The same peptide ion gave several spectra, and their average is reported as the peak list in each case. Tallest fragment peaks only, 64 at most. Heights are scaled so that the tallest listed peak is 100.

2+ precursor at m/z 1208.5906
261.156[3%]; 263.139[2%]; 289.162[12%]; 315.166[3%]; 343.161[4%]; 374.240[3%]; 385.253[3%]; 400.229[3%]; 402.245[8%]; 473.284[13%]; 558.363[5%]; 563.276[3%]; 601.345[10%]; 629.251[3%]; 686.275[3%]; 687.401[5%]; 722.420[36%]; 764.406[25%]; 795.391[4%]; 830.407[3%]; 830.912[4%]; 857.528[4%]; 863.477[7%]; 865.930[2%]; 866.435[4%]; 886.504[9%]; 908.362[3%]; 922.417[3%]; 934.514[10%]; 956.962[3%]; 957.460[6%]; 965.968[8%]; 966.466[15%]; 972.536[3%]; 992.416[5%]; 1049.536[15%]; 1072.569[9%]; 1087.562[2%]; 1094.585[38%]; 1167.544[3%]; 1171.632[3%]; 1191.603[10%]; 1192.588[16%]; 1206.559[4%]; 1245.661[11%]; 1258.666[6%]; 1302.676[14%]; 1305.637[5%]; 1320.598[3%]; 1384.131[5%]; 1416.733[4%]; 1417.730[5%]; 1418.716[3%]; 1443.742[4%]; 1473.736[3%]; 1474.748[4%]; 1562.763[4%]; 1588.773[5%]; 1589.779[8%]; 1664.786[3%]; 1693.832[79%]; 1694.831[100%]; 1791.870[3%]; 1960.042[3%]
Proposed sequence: EEVKAEAANGN[+0.9840]GPVDAVYQAINR (confidence 0.75); else EEVKAEAAN[+0.9840]GNGPVDAVYQAINR (confidence 0.20)
From protein: 2-isopropylmalate synthase (leuA, P09151)
Residues: 416-438
Species: Escherichia coli
Peaks accounted for, taking the likeliest candidate:
764.41	y6
1049.54	y9
966.47	y19++ iso1
1302.68	y12
473.28	y4
289.16	y2
1245.66	y11
601.35	y5
934.51	y8
965.97	y19++
1589.78	y15 iso1
402.25	y3
863.48	y7
957.46	y19-NH3++
1588.77	y15
1417.73	y13
1474.75	y14
343.16	internal AEAA
866.44	y17++ iso1
830.91	y16++ iso1
1418.72	y13 iso1
830.41	y16++
956.96	y19-H2O++
865.93	y17++

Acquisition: Sample: Escherichia coli. MS2 fragmentation method: HCD.